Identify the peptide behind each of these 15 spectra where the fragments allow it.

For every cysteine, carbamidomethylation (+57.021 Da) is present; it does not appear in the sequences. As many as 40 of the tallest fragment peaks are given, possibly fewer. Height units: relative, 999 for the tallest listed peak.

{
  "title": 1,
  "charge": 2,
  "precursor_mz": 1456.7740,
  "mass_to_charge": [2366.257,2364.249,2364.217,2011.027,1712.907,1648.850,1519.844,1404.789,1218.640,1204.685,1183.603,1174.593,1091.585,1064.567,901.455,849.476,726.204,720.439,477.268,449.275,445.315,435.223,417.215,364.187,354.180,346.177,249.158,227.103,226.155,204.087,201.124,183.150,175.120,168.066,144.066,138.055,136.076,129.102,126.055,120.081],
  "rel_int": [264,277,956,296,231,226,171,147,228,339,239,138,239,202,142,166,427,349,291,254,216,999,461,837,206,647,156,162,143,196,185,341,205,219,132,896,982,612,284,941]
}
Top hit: ISYIAPAGQYSLQDTVLELEFQGIKK selected as M+1 85%
Chemical formula: C134H211N31O41
Matched intensity: 53%
Neutral mass: 2911.533 Da (M+1 peak)
Interpreted peaks: imm F (120.081), y1-H2O (129.102), imm Y (136.076), b2 (201.124), b3-H2O (346.177), PAGQ internal (354.180), b3 (364.187), SYIA internal (435.223), y4 (445.315), a4 (449.275), b4 (477.268), y6 (720.439), y7 (849.476), y10 (1204.685), y12 (1404.789), y13 (1519.844), y21 (2364.249)

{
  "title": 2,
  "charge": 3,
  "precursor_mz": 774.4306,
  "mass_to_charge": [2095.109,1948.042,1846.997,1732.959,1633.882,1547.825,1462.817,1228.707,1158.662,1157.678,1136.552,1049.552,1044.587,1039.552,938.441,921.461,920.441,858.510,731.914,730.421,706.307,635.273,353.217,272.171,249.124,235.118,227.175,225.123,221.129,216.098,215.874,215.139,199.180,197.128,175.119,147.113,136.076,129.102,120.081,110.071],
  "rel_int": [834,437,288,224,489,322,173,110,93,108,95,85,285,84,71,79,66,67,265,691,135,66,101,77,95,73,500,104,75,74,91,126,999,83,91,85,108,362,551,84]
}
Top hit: IIFTNVGNPHALGQ[Deamidated]KPLTFPR 95%
Chemical formula: C108H169N29O28
Matched intensity: 79%
Neutral mass: 2320.270 Da
Interpreted peaks: imm H (110.071), imm F (120.081), y1 (175.119), LT-H2O internal (197.128), a2 (199.180), LT internal (215.139), TN internal (216.098), FT-CO internal (221.129), b2 (227.175), PH internal (235.118), FT internal (249.124), y2 (272.171), y6 (730.421), y13 2+ (731.914), y7 (858.510), y19-NH3 2+ (1039.552), y9 (1044.587), y10 (1157.678), y11 (1228.707), y13 (1462.817), y15 (1633.882), y16 (1732.959), y17 (1846.997), y18 (1948.042), y19 (2095.109)

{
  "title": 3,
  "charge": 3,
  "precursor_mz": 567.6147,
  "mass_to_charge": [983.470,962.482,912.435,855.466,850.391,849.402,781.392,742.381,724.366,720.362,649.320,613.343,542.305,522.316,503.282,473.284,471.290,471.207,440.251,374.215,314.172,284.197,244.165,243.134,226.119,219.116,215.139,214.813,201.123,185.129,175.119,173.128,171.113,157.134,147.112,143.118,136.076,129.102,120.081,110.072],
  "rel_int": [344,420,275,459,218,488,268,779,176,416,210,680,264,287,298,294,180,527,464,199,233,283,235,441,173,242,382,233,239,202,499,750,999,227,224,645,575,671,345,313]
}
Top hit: TVM[Oxidation]VGNVAMGSDHPIR selected as M+1 90%
Chemical formula: C70H118N22O23S2
Matched intensity: 24%
Neutral mass: 1699.822 Da (M+1 peak)
Interpreted peaks: imm H (110.072), a2 (173.128), y1 (175.119), b2 (201.123), b5-CH4SO (440.251), y4 (522.316), y6 (724.366), y7 (781.392), y8 (912.435), y9 (983.470)

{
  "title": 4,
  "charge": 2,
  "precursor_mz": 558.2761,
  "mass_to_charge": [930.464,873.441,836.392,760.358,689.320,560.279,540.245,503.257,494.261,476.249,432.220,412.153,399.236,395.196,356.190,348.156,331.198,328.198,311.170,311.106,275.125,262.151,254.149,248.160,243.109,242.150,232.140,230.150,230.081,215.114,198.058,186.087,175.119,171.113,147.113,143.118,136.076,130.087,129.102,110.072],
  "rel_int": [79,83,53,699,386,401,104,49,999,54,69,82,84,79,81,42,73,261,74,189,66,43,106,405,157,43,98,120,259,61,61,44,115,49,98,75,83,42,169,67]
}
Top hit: QNIAADAEQR 45%; else QNAIADAEQR 30%
Neutral mass: 1114.538 Da
Interpreted peaks under the best match: y1 (175.119), a2 (215.114), b2 (243.109), a3 (328.198), b3 (356.190), y3 (432.220), y4 (503.257), y6 (689.320), y7 (760.358), y8 (873.441)

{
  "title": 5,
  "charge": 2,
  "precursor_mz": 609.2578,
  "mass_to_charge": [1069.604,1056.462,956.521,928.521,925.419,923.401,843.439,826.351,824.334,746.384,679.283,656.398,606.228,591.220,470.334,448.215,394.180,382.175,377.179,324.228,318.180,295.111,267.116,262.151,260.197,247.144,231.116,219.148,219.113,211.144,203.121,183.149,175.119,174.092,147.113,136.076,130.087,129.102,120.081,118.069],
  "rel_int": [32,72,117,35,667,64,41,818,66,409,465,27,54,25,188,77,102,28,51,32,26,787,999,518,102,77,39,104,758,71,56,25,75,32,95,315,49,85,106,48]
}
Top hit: YMVFACS[Dehydrated]DSR 80%; else YMVFACSD[Dehydrated]SR 5%
Neutral mass: 1216.501 Da
Interpreted peaks under the best match: imm F (120.081), imm Y (136.076), y1 (175.119), MV-CO internal (203.121), FA internal (219.113), VF-CO internal (219.148), MV internal (231.116), VF internal (247.144), y2 (262.151), a2 (267.116), b2 (295.111), VFA internal (318.180), y3 (377.179), b3 (394.180), y5 (606.228), y7 (824.334), y8 (923.401)

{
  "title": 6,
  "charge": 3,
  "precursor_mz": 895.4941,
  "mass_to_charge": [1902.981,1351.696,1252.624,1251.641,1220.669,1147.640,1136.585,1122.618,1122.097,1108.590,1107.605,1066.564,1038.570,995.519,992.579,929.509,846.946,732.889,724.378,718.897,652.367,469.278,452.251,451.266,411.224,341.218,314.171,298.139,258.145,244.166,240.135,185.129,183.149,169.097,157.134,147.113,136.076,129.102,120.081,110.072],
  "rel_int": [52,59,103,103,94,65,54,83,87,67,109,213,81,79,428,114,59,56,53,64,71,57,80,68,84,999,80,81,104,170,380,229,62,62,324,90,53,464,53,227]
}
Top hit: AIEKPIYNHVT[Formyl]GLLDPAELIQPPK 85%
Chemical formula: C124H198N30O36
Matched intensity: 90%
Neutral mass: 2683.460 Da
Interpreted peaks: imm H (110.072), y1-H2O (129.102), imm Y (136.076), y1 (147.113), a2 (157.134), PA internal (169.097), b2 (185.129), EK-H2O internal (240.135), y2 (244.166), EK internal (258.145), PAE internal (298.139), b3 (314.171), y3 (341.218), PAEL internal (411.224), y4-H2O (451.266), y4-NH3 (452.251), y4 (469.278), PAELIQ internal (652.367), b13-NH3 2+ (724.378), b13 2+ (732.889), b15 2+ (846.946), b8 (929.509), y9 (992.579), b18 2+ (995.519), a9 (1038.570), b9 (1066.564), y10 (1107.605), b20 2+ (1108.590), y20 2+ (1122.097), b10-H2O (1147.640), y11 (1220.669), b12 (1351.696)

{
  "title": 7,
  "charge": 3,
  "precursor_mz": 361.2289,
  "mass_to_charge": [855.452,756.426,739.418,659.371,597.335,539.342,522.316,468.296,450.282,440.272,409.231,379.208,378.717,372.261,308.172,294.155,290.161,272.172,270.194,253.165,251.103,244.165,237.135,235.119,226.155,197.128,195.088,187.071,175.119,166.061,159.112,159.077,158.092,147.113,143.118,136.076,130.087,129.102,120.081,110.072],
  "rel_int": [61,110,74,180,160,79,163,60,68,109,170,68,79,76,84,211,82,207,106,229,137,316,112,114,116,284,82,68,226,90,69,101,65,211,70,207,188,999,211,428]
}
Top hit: LRPTELKPK 99%
Chemical formula: C49H88N14O13
Matched intensity: 43%
Neutral mass: 1080.665 Da
Interpreted peaks: y1-H2O (129.102), y1-NH3 (130.087), y1 (147.113), b3-H2O 2+ (175.119), y2-H2O (226.155), y2 (244.165), b2-NH3 (253.165), b2 (270.194), y3 (372.261), b4-H2O (450.282), b4 (468.296), b5 (597.335)

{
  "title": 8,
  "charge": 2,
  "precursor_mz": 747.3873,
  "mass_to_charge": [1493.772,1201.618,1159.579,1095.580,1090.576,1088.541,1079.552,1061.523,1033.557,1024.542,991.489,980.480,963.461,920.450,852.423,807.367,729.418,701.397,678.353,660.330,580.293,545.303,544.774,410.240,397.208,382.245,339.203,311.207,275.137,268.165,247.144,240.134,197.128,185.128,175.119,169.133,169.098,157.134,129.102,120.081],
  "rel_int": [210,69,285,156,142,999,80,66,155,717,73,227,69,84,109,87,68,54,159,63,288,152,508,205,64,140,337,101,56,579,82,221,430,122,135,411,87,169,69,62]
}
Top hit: AIETVQTN[Deamidated]FNTVR 40%; else AIETVQTNFN[Deamidated]TVR 35%
Neutral mass: 1492.760 Da
Interpreted peaks under the best match: imm F (120.081), a2 (157.134), y1 (175.119), b2 (185.128), b4-H2O (397.208), y7 (852.423), y8-NH3 (963.461), y8 (980.480), y9 (1079.552)

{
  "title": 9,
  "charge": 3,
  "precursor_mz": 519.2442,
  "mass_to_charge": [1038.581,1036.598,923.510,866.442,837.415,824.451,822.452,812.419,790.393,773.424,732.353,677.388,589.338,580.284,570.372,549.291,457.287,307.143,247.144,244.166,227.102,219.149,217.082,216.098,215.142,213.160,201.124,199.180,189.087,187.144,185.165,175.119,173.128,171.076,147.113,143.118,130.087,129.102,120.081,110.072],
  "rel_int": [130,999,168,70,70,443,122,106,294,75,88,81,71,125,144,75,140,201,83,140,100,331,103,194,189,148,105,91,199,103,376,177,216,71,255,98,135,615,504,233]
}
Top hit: SQASALEAHAAPN[Deamidated]CK 30%; else SQ[Deamidated]ASALEAHAAPNCK 10%
Neutral mass: 1554.711 Da
Interpreted peaks under the best match: imm H (110.072), y1-H2O (129.102), y1-NH3 (130.087), y1 (147.113), b2 (216.098), y2 (307.143)

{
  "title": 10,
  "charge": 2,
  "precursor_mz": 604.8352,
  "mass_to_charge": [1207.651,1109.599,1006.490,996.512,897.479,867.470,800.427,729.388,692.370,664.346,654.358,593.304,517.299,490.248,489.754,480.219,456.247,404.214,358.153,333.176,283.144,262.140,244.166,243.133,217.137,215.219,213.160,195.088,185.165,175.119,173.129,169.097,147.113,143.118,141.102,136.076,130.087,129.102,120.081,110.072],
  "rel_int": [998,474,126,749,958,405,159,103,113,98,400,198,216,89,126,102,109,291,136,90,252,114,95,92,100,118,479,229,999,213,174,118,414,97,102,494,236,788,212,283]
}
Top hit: VLENVHIAAN[Deamidated]K 99%
Chemical formula: C53H89N15O17
Matched intensity: 57%
Neutral mass: 1207.656 Da
Interpreted peaks: imm H (110.072), y1-H2O (129.102), y1-NH3 (130.087), y1 (147.113), a2 (185.165), b2 (213.160), LE internal (243.133), y2 (262.140), y3 (333.176), y4 (404.214), b4 (456.247), ENVH internal (480.219), y9-H2O 2+ (489.754), y9-NH3 2+ (490.248), y5 (517.299), y6 (654.358), b6 (692.370), y8 (867.470), y9 (996.512), y10 (1109.599)

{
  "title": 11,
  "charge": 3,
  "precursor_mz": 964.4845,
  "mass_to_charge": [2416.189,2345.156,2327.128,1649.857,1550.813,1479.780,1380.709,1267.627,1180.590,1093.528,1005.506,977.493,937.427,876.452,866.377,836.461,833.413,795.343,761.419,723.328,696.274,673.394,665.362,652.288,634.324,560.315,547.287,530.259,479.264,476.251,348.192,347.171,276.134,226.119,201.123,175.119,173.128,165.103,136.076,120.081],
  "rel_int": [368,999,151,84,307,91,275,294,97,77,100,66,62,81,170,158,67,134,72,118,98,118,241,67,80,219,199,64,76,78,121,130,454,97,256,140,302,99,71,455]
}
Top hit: SLFQAPMGDGTHVAVLSSQEYISQGLR 99%
Chemical formula: C126H199N35O41S
Matched intensity: 75%
Neutral mass: 2890.432 Da
Interpreted peaks: imm F (120.081), imm Y (136.076), a2 (173.128), y1 (175.119), b2 (201.123), FQ internal (276.134), FQA internal (347.171), b3 (348.192), b4 (476.251), b5-NH3 (530.259), b5 (547.287), y5 (560.315), y6 (673.394), y7 (836.461), y10 (1180.590), y11 (1267.627), y12 (1380.709), y13 (1479.780), y14 (1550.813), y22-H2O (2327.128), y22 (2345.156), y23 (2416.189)

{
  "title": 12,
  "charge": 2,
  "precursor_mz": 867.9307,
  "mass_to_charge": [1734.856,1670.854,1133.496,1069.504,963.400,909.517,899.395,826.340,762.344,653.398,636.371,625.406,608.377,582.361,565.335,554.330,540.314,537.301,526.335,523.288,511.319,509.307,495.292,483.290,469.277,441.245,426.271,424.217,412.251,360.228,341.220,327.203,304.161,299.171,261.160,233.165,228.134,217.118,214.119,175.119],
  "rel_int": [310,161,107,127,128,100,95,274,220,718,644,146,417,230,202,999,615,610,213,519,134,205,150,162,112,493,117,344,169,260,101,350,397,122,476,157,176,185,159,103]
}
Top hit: IFVIEGLHPM[Oxidation]YDQ[Deamidated]R 95%
Chemical formula: C79H119N19O23S
Matched intensity: 25%
Neutral mass: 1733.847 Da
Interpreted peaks: y1 (175.119), a2 (233.165), b2 (261.160), y2 (304.161), b3 (360.228), y6-CH4SO (762.344), y6 (826.340), y7-CH4SO (899.395), b8 (909.517), y7 (963.400), y9-CH4SO (1069.504), y9 (1133.496), prec (1734.856)

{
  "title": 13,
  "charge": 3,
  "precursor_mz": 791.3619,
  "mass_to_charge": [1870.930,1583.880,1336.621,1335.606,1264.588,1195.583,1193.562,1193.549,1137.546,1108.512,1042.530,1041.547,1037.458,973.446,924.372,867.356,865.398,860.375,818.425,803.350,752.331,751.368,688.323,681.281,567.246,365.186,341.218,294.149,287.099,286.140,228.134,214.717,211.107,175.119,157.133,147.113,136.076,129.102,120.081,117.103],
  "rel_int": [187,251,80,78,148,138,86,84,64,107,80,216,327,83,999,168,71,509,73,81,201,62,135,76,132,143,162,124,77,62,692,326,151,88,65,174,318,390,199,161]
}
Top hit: VQLADKYMS[Formyl]EAALGDANSDAM[Oxidation]K 75%; else VQLADK[Formyl]YMSEAALGDANSDAM[Oxidation]K 5%
Neutral mass: 2371.064 Da
Interpreted peaks under the best match: y1-H2O (129.102), imm Y (136.076), y1 (147.113), b2-NH3 (211.107), b2 (228.134), LGD internal (286.140), y2 (294.149), b3 (341.218), y3 (365.186), y5 (567.246), y6 (681.281), y7-CH4SO (688.323), y7 (752.331), y8-CH4SO (803.350), y9-CH4SO (860.375), y8 (867.356), y9 (924.372), y10 (1037.458), y11 (1108.512), b10 (1193.549), b11 (1264.588), b12 (1335.606), b12 isotope (1336.621)

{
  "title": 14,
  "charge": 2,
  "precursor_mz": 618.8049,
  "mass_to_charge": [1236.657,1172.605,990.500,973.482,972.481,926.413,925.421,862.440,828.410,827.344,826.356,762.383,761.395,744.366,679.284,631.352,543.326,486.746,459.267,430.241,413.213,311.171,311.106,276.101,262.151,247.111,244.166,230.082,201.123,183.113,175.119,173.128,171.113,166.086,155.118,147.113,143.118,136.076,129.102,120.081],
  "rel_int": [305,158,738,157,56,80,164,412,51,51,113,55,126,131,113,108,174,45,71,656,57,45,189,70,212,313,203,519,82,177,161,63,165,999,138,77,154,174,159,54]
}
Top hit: VM[Oxidation]QTW[Dioxidation]LPASR 90%
Chemical formula: C53H85N15O17S
Matched intensity: 45%
Neutral mass: 1235.595 Da
Interpreted peaks: y1 (175.119), b2-CH4SO (183.113), b2 (247.111), y2 (262.151), M[Oxidation]Q internal (276.101), b3-CH4SO (311.171), y4-NH3 (413.213), y4 (430.241), y8-H2O 2+ (486.746), y5 (543.326), y6-NH3 (744.366), y6 (761.395), y7 (862.440), y8-H2O (972.481), y8-NH3 (973.482), y8 (990.500)

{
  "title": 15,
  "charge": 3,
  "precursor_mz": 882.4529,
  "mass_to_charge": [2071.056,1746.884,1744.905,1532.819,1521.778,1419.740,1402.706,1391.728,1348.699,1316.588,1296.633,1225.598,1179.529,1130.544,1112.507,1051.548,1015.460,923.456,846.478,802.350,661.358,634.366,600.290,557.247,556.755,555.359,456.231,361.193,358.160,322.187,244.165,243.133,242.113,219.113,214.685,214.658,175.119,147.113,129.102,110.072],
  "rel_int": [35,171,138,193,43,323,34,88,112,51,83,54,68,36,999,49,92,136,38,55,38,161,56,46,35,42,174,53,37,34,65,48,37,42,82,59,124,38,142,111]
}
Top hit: GPSFNAGKPLEIHAIPNVSSGDGHSR selected as M+1 90%
Chemical formula: C114H178N36O37
Matched intensity: 61%
Neutral mass: 2644.337 Da (M+1 peak)
Interpreted peaks: imm H (110.072), y1 (175.119), b3 (242.113), LE internal (243.133), IHA internal (322.187), y7 2+ (358.160), y4 (456.231), y11 2+ (556.755), y8 (802.350), y10 (1015.460), y11 (1112.507), y12 (1225.598), y13 (1296.633), b13 (1348.699), b14-NH3 (1402.706), b14 (1419.740), b15 (1532.819), y20 (2071.056)

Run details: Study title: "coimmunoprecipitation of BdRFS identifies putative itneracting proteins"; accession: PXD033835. Source species: Brachypodium distachyon. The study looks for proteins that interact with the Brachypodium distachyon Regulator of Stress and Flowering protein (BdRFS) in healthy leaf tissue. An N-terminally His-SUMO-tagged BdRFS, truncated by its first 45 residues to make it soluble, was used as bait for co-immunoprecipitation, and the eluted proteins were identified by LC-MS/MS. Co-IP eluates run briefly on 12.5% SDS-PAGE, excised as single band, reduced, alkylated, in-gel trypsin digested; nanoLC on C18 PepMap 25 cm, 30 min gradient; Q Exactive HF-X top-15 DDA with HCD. The digesting enzyme was trypsin. The software merged each recognised isotope cluster into one peak at charge 1.